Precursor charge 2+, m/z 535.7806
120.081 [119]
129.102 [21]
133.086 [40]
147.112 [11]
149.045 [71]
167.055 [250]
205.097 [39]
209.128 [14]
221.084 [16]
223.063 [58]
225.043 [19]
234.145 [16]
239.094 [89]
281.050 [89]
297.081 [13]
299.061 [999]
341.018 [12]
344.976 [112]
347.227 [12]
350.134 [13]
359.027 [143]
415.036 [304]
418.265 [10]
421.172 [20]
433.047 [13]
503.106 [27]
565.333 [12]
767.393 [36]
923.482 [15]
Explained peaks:
ion	m/z
imm F	120.081
y1-H2O	129.102
y1	147.112
b2	205.097
y2	234.145
y3	347.227
y4	418.265
y5	565.333
y7	767.393
y9	923.482
Candidate sequences:
- FGVSDFALSK (high)
Modifications: none | Error: +2.1 ppm | Intensity explained: 11% | Bonds covered: 8 of 9 | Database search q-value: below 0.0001 | Precursor neutral mass: 1069.547 Da

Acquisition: Protein cleavage by trypsin. Instrument: Q Exactive (fragmentation by HCD).